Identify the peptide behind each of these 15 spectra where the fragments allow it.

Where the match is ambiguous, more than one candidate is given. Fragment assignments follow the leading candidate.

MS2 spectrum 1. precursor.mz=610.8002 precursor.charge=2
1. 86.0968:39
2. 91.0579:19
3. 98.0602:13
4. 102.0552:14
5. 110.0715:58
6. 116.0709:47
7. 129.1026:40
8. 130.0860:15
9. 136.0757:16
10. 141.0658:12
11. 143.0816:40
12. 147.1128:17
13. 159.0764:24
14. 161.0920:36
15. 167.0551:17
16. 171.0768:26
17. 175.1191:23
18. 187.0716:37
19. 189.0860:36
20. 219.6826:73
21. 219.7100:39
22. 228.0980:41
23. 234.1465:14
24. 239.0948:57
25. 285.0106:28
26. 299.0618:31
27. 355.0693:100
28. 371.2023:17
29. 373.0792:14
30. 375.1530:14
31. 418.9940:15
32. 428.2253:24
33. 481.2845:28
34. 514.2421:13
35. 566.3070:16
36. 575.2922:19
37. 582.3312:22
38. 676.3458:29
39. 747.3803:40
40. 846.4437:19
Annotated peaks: 102.0552 -> Imm-E, 110.0715 -> Imm-H, 129.1026 -> y1-H2O, 130.0860 -> y1-NH3, 147.1128 -> y1, 161.0920 -> a2, 171.0768 -> b2-H2O, 189.0860 -> b2, 228.0980 -> b3-H2O, 234.1465 -> y2, 371.2023 -> y3, 375.1530 -> b4, 428.2253 -> y4, 575.2922 -> y5, 676.3458 -> y6, 747.3803 -> y7, 846.4437 -> y8
Proposed peptide: STGEVATFGHSK
ID confidence: confident
Error: +2.1 ppm
Matched intensity: 39%
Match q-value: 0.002
Cleavage: one end was not made by the enzyme
Order taken from the database: S1-T2, G3-E4

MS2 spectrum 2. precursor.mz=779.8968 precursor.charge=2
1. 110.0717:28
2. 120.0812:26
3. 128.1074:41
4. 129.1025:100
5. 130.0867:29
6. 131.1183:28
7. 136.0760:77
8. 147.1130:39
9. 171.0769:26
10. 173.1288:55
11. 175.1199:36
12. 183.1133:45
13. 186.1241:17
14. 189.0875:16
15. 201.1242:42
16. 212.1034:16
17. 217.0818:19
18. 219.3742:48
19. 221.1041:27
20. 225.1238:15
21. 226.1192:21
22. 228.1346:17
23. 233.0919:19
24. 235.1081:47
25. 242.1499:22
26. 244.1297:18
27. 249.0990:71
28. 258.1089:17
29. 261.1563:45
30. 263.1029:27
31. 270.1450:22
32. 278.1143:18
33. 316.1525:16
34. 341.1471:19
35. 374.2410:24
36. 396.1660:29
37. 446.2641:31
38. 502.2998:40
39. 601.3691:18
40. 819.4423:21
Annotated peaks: 129.1025 -> y1-H2O, 130.0867 -> y1-NH3, 136.0760 -> Imm-Y, 147.1130 -> y1, 173.1288 -> a2, 183.1133 -> b2-H2O, 201.1242 -> b2, 228.1346 -> int. VGA, 242.1499 -> int. GAL, 244.1297 -> y2-NH3, 261.1563 -> y2, 270.1450 -> b3-H2O, 374.2410 -> y3, 502.2998 -> y5, 601.3691 -> y6, 819.4423 -> y8
Proposed peptide: VTSSTTYSMVGALNK
ID confidence: probable
Error: +5.2 ppm
Matched intensity: 48%
Order taken from the database: V1-T2, S3-Y7, S8-M9, G11-A12

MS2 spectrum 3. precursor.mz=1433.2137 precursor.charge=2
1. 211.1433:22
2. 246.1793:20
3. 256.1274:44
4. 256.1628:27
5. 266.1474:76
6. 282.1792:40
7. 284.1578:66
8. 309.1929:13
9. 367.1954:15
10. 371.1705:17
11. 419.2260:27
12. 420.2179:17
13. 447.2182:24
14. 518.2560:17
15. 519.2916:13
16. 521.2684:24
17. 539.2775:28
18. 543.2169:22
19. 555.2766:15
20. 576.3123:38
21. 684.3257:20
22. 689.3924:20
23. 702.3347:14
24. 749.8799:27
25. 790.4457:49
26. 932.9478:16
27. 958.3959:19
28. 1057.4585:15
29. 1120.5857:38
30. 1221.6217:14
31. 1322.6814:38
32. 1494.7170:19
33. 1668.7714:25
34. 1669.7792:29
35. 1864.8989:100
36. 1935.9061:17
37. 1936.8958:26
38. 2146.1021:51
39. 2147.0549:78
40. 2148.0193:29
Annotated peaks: 211.1433 -> int. PL, 246.1793 -> y2, 256.1274 -> b3-H2O, 266.1474 -> int. PSV-H2O, 282.1792 -> int. PLA, 284.1578 -> int. PSV, 371.1705 -> int. PVC(+71.04), 447.2182 -> int. PSVY, 519.2916 -> y4, 539.2775 -> b6-H2O, 543.2169 -> int. PVC(+71.04)GD, 576.3123 -> y5, 689.3924 -> y6, 702.3347 -> b7-H2O, 790.4457 -> y7, 932.9478 -> y18++, 1120.5857 -> y11, 1221.6217 -> y12, 1322.6814 -> y13, 1494.7170 -> y15, 1668.7714 -> y16, 1669.7792 -> y16 13C, 1864.8989 -> y18, 1935.9061 -> y19, 1936.8958 -> y19 13C, 2146.1021 -> y21
Proposed peptide: TTAPSVYPLAPVC(+71.04)GDTTGSSVTLGC(+57.02)LVK
ID confidence: possible

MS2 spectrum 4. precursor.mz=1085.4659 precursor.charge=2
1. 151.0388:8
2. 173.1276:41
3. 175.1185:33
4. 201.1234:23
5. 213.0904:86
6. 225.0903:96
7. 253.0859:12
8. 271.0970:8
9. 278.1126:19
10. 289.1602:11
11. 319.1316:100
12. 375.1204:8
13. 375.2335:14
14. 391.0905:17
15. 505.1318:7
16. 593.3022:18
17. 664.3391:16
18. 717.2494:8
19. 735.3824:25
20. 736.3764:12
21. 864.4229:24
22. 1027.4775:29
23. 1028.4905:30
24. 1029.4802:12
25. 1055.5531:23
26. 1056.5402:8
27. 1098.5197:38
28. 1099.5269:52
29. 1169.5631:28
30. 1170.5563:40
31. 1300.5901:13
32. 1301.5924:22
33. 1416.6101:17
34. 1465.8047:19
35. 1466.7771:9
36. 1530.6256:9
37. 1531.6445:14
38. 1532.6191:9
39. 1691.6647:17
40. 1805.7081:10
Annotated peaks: 173.1276 -> a2, 175.1185 -> y1, 201.1234 -> b2, 375.2335 -> y3, 391.0905 -> int. C(+57.02)DD, 505.1318 -> int. NC(+57.02)DD, 593.3022 -> y5, 664.3391 -> y6, 735.3824 -> y7, 864.4229 -> y8, 1027.4775 -> y9, 1098.5197 -> y10, 1099.5269 -> y10 13C, 1169.5631 -> y11, 1170.5563 -> y11 13C, 1300.5901 -> y12, 1301.5924 -> y12 13C
Proposed peptide: SLYNC(+57.02)DDMAAYEAASMSIR as its M+2 isotope
ID confidence: likely
Could also be: SLYN(+0.98)C(+57.02)DDMAAYEAASMSIR as its M+1 isotope (unlikely)

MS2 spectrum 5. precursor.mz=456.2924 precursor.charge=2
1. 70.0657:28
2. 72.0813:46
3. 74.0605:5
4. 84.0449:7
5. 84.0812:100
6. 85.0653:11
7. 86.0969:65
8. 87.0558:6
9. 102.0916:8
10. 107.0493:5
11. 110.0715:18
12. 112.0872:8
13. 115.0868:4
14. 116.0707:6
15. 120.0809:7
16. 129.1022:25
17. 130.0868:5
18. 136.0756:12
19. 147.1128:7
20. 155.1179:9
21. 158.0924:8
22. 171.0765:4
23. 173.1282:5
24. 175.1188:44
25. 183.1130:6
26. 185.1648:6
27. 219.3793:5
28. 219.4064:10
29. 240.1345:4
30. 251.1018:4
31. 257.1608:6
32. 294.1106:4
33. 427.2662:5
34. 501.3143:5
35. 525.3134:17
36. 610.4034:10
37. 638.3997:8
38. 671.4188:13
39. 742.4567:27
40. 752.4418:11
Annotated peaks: 72.0813 -> Imm-V, 86.0969 -> Imm-L/I, 87.0558 -> Imm-N, 112.0872 -> Imm-R-NH3, 158.0924 -> y1-NH3, 175.1188 -> y1, 257.1608 -> y2-NH3, 525.3134 -> b4, 610.4034 -> a5, 638.3997 -> b5
Proposed peptide: (+27.99)-LRNILVR
ID confidence: likely

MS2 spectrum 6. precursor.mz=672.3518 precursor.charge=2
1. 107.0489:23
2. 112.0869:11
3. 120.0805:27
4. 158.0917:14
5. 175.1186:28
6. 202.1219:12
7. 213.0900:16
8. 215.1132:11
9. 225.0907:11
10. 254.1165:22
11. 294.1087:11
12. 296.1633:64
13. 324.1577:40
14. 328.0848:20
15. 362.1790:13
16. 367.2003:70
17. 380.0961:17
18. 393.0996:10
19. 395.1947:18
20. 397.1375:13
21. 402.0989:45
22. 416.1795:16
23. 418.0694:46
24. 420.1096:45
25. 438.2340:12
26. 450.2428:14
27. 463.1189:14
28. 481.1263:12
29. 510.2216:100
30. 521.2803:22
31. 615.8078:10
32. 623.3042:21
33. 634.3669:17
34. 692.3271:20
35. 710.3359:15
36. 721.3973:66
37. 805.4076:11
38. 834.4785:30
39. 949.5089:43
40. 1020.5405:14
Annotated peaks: none made
Proposed peptide: not identified

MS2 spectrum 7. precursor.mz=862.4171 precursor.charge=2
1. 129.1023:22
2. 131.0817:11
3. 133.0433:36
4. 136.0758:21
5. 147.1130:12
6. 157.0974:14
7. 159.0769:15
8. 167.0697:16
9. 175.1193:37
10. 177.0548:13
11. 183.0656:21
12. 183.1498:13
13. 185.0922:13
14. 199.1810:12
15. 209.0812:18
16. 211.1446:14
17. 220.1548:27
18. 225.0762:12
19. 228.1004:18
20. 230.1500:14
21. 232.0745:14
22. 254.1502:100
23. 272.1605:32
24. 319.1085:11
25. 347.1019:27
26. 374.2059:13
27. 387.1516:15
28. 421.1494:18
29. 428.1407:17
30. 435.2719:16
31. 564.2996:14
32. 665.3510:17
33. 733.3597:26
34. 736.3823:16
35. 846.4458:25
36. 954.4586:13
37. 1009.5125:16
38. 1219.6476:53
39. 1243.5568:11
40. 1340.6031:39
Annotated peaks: 131.0817 -> a2, 133.0433 -> Imm-C(cam), 136.0758 -> Imm-Y, 159.0769 -> b2, 175.1193 -> y1, 319.1085 -> b3, 347.1019 -> int. C(+57.02)AD, 374.2059 -> int. PLY, 733.3597 -> y8, 846.4458 -> y9, 1009.5125 -> y10, 1219.6476 -> y12
Proposed peptide: SAC(+57.02)ADPLYLGNAGTASR
ID confidence: probable
Error: +11.7 ppm
Matched intensity: 34%
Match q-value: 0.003
Cleavage: one end was not made by the enzyme
Order taken from the database: S1-A2, A4-D5, P6-L7, G10-S16

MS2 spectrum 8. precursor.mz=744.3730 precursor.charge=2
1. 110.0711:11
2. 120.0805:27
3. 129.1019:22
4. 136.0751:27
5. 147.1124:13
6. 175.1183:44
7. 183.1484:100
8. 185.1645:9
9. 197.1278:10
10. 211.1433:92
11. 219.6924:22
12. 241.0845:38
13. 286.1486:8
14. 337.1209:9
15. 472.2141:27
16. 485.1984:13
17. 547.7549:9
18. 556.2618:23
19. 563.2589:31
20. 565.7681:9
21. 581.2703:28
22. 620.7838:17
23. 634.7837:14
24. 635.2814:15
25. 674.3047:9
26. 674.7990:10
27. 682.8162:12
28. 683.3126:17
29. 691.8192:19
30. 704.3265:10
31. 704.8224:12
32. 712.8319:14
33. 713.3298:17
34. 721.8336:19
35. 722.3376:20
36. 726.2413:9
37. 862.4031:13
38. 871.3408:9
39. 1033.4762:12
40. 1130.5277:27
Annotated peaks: 120.0805 -> Imm-F, 129.1019 -> y1-H2O, 147.1124 -> y1, 183.1484 -> a2, 211.1433 -> b2, 485.1984 -> int. PGTND, 565.7681 -> y10++, 1033.4762 -> y9, 1130.5277 -> y10
Proposed peptide: PLFPGTNDEEQLK
ID confidence: likely

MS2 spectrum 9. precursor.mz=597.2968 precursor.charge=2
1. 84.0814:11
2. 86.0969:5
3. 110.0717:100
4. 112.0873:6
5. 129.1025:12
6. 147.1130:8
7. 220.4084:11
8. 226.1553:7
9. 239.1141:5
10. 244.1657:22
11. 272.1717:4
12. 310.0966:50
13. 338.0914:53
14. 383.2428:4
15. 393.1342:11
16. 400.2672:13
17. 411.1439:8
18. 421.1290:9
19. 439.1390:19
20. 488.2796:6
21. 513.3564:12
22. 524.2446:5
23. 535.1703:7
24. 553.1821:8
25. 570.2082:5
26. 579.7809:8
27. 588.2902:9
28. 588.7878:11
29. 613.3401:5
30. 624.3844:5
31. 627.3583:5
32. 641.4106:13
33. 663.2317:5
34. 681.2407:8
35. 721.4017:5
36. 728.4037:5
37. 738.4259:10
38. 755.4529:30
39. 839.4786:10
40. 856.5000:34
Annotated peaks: 84.0814 -> Imm-K-NH3, 86.0969 -> Imm-L/I, 110.0717 -> Imm-H, 112.0873 -> Imm-R-NH3, 129.1025 -> y1-H2O, 147.1130 -> y1, 226.1553 -> y2-H2O, 239.1141 -> int. HT, 244.1657 -> y2, 310.0966 -> a3, 338.0914 -> b3, 383.2428 -> y3-NH3, 400.2672 -> y3, 411.1439 -> a4, 421.1290 -> b4-H2O, 439.1390 -> b4, 488.2796 -> y8-H2O++, 513.3564 -> y4, 524.2446 -> b9++, 535.1703 -> b5-H2O, 553.1821 -> b5, 588.2902 -> prec-H2O++, 588.7878 -> prec-NH3++, 624.3844 -> y5-NH3, 641.4106 -> y5, 663.2317 -> b6-H2O, 681.2407 -> b6, 738.4259 -> y6-NH3, 755.4529 -> y6, 839.4786 -> y7-NH3, 856.5000 -> y7
Proposed peptide: C(+39.99)GHTNQLRPK
ID confidence: likely

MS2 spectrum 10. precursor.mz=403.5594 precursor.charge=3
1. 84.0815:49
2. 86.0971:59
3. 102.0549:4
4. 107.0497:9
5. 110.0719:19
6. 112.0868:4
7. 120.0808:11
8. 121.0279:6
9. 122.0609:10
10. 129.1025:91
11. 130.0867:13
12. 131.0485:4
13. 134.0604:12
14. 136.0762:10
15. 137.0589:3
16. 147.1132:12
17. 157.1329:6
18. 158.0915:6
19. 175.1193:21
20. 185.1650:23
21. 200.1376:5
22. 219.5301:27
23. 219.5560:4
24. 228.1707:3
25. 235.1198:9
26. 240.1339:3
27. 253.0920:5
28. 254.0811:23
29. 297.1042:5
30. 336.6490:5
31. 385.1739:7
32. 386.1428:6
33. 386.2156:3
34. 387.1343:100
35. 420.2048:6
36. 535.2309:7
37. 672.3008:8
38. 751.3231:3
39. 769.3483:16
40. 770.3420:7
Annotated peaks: 84.0815 -> Imm-K-NH3, 86.0971 -> Imm-L/I, 102.0549 -> Imm-E, 110.0719 -> Imm-H, 129.1025 -> y1-H2O, 130.0867 -> y1-NH3, 147.1132 -> y1, 185.1650 -> a2, 336.6490 -> y6++, 385.1739 -> y7++, 420.2048 -> y4, 535.2309 -> y5, 672.3008 -> y6, 751.3231 -> y7-H2O, 769.3483 -> y7
Proposed peptide: VIVKPHDEGSK
ID confidence: confident
Error: +0.2 ppm
Matched intensity: 51%
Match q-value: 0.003
Cleavage: one end was not made by the enzyme
Order taken from the database: V1-K4, E8-S10

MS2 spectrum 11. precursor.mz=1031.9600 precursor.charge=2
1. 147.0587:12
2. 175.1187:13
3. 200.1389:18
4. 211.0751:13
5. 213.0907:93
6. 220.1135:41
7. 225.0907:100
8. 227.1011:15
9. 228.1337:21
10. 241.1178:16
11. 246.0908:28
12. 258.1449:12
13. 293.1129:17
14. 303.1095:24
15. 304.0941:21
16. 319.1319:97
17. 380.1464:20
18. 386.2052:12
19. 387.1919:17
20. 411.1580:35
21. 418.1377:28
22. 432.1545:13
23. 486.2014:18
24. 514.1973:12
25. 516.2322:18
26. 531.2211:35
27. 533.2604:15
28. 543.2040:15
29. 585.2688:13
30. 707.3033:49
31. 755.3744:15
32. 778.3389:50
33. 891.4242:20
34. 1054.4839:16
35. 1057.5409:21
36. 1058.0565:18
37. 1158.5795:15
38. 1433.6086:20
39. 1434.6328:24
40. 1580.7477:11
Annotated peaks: 258.1449 -> y2-H2O, 303.1095 -> int. GMN, 304.0941 -> b3, 380.1464 -> int. SYE, 387.1919 -> y3-H2O, 418.1377 -> b4, 432.1545 -> int. C(+71.04)QE, 514.1973 -> b5-NH3, 516.2322 -> y4-NH3, 531.2211 -> b5, 533.2604 -> y4, 543.2040 -> int. SYEY, 707.3033 -> y5, 778.3389 -> y6, 891.4242 -> y7, 1054.4839 -> y8, 1433.6086 -> y11
Proposed peptide: DGMNLVSYEYIAC(+71.04)QEEK
ID confidence: probable
Error: +1.5 ppm
Matched intensity: 37%
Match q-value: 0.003
Order taken from the database: D1-M3, S7-E9, Q14-K17

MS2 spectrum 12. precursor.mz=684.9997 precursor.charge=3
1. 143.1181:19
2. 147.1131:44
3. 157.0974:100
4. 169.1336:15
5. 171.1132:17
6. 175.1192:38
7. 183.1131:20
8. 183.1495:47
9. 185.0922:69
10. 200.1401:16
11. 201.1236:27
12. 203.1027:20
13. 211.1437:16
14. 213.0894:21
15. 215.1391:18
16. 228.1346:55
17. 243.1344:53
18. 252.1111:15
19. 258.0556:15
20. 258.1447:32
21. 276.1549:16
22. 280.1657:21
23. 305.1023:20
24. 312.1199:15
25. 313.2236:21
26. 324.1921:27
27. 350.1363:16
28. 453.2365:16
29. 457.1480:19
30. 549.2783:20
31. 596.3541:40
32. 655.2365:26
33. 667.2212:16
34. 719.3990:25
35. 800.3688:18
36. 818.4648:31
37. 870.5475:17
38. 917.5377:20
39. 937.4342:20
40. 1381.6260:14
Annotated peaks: 147.1131 -> y1, 157.0974 -> a2, 185.0922 -> b2, 228.1346 -> int. LGG, 258.1447 -> y2-H2O, 276.1549 -> y2, 280.1657 -> b3-H2O, 350.1363 -> int. FSD, 549.2783 -> y4, 800.3688 -> y6, 937.4342 -> y7, 1381.6260 -> y11
Proposed peptide: SPLGGIFSDIEHNHC(+71.04)VEK
ID confidence: possible

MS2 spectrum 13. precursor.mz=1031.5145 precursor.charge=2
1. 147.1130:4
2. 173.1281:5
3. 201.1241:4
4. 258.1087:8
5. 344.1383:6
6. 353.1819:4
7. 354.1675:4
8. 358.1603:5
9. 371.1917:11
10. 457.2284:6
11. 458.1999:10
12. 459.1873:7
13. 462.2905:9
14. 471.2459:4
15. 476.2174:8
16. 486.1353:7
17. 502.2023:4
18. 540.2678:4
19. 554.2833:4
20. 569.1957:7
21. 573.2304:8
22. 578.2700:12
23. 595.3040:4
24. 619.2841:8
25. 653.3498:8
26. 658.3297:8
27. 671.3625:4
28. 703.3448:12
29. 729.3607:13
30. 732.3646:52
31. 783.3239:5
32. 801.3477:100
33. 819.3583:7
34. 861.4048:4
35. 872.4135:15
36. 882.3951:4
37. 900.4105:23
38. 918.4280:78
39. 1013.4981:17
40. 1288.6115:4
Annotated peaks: none made
Proposed peptide: unassigned

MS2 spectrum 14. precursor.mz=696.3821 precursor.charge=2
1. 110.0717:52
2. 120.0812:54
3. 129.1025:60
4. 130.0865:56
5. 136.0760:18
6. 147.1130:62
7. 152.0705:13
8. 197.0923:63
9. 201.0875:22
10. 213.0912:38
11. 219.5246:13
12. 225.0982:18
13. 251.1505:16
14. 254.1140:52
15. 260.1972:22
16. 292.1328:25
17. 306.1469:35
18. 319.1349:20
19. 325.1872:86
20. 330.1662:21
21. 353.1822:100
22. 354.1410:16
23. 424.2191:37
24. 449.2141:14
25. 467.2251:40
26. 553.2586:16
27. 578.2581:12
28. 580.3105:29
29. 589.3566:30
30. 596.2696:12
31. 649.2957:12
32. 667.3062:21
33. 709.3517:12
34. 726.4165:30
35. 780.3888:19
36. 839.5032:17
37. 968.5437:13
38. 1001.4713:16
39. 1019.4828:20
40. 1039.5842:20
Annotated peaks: 110.0717 -> Imm-H, 129.1025 -> y1-H2O, 130.0865 -> y1-NH3, 147.1130 -> y1, 197.0923 -> b2, 201.0875 -> int. AE, 225.0982 -> int. HS, 251.1505 -> int. LH, 254.1140 -> b3, 260.1972 -> y2, 325.1872 -> a4, 330.1662 -> int. SEL, 353.1822 -> b4, 354.1410 -> int. HSE, 424.2191 -> b5, 467.2251 -> int. ELHS, 553.2586 -> b6, 589.3566 -> y5, 726.4165 -> y6, 839.5032 -> y7, 968.5437 -> y8, 1001.4713 -> b10-H2O, 1019.4828 -> b10, 1039.5842 -> y9
Proposed peptide: VN(-17.03)GVAELHSELIK
ID confidence: likely

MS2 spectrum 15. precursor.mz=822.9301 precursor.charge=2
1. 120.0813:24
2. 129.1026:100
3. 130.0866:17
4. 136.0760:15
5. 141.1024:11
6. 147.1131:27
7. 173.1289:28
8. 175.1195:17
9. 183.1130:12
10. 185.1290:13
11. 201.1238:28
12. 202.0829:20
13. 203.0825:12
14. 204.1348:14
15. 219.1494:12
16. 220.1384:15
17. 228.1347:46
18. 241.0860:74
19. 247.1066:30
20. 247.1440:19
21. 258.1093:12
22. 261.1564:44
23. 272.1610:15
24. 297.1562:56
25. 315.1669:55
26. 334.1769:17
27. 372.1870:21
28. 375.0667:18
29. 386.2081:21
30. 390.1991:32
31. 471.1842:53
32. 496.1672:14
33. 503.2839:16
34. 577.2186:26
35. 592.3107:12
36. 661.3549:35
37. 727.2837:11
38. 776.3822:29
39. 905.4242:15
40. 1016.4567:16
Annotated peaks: 129.1026 -> y1-H2O, 130.0866 -> y1-NH3, 147.1131 -> y1, 173.1289 -> int. SI-CO, 183.1130 -> int. SI-H2O, 185.1290 -> int. IA, 201.1238 -> int. SI, 202.0829 -> int. NS, 204.1348 -> y2, 228.1347 -> b2, 258.1093 -> int. QE, 261.1564 -> y3, 272.1610 -> int. SIA, 297.1562 -> b3-H2O, 315.1669 -> b3, 372.1870 -> y4-H2O, 390.1991 -> y4, 503.2839 -> y5, 661.3549 -> y7, 776.3822 -> y8, 905.4242 -> y9, 1016.4567 -> y10-NH3
Proposed peptide: INSIAIQEN(+0.98)GTIEGGK
ID confidence: confident
Error: +5.5 ppm
Matched intensity: 62%
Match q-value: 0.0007
Order taken from the database: I1-N2, I4-Q7, G10-T11

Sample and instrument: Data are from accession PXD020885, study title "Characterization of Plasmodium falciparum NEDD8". The sample originates from Saccharomyces cerevisiae. The study asks whether Plasmodium falciparum NEDD8 is a functional NEDD8 that conjugates to cullins. HA-tagged PfNEDD8 or yeast Rub1 was expressed in a Saccharomyces cerevisiae rub1 deletion strain, and anti-HA immunoprecipitates were analysed by mass spectrometry in three independent experiments. Immunoprecipitates from the wild type strain served as the negative control. Experimental condition: strain: BY4741; material: anti-HA immunoprecipitate of cell lysate; genotype: rub1 deletion expressing HA-tagged P. falciparum NEDD8; treatment: anti-HA immunoprecipitation; medium: YPD; extract: in-gel tryptic digest. Cleavage enzyme: trypsin. Instrument: Q Exactive HF (fragmentation by HCD).